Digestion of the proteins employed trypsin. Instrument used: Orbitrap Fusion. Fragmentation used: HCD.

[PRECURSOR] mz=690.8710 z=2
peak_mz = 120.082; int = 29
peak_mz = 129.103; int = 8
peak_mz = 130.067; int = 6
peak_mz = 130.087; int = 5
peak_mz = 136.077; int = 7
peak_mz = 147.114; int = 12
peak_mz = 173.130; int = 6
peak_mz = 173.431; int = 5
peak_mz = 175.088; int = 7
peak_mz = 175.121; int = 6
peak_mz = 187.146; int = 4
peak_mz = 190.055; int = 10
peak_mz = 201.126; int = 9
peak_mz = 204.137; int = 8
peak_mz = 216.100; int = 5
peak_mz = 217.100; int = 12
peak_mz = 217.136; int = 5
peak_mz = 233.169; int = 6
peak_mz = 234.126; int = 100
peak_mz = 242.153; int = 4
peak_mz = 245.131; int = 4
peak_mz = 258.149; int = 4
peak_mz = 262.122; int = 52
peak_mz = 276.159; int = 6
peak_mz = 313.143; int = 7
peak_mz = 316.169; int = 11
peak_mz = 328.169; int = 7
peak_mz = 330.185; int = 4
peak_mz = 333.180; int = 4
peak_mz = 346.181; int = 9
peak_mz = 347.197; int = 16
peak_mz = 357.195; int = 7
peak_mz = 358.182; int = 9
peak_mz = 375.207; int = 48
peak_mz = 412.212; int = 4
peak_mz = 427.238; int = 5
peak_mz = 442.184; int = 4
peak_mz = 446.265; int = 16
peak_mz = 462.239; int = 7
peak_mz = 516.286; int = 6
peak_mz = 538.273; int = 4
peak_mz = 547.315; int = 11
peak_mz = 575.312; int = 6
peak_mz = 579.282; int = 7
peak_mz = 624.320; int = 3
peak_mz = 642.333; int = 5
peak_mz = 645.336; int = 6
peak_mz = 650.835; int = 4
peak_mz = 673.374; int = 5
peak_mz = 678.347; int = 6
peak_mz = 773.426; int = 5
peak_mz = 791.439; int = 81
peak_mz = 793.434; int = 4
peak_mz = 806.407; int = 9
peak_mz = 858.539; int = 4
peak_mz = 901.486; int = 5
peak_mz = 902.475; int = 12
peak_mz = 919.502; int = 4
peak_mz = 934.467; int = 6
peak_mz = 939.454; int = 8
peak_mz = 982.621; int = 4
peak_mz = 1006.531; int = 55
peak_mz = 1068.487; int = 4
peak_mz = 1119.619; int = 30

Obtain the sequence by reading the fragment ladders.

Precursor: m/z 690.8710; charge: 2+; neutral mass: 1379.727 Da.

y ladder from the C-terminus, baseline water + proton = 19.018:
y1 147.114: +128.096 = K
y2 276.159: +129.045 = E
y3 347.197: +71.038 = A
y4 446.265: +99.068 = V
y5 547.315: +101.050 = T
y7 791.439: +244.124 = maybe F + P, or L/I + M; order not shown
y8 919.502: +128.063 = Q
y9 1006.531: +87.029 = S
y10 1119.619: +113.088 = L/I
MH+ exceeds the last y ion by 261.12, corresponding to maybe F + N; order not shown

The b series is read from the N-terminus and starts from a proton (1.007):
b2 262.122: +261.115 = maybe F + N; order not shown
b3 375.207: +113.085 = L/I
b4 462.239: +87.032 = S

Putting the steps together: <261.115>LSQ<244.124>TVAEK. This is not a full sequence. L stands for leucine or isoleucine, which have the same mass.

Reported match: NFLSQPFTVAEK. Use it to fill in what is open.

Gap 261.115 -> NF (261.111)
Gap 244.124 -> PF (244.121)
Its calculated mass is 1379.709 Da, and the precursor gives 1379.727.

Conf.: very high, 99%
Marked peaks:
m/z 147.114: y1
m/z 276.159: y2
m/z 347.197: y3
m/z 446.265: y4
m/z 547.315: y5
m/z 791.439: y7
m/z 919.502: y8
m/z 1006.531: y9
m/z 1119.619: y10
m/z 262.122: b2
m/z 375.207: b3
m/z 462.239: b4
m/z 129.103: y1-H2O
m/z 130.087: y1-NH3
m/z 258.149: y2-H2O
m/z 773.426: y7-H2O
m/z 901.486: y8-H2O
m/z 902.475: y8-NH3
m/z 357.195: b3-H2O
m/z 358.182: b3-NH3
m/z 234.126: a2
m/z 173.130: int LS-CO
m/z 201.126: int LS
m/z 216.100: int SQ
m/z 217.136: int PF-CO
m/z 245.131: int PF
m/z 328.169: int PFT-H2O
m/z 346.181: int PFT
m/z 516.286: int PFTVA
m/z 645.336: int PFTVAE
m/z 120.082: Imm-F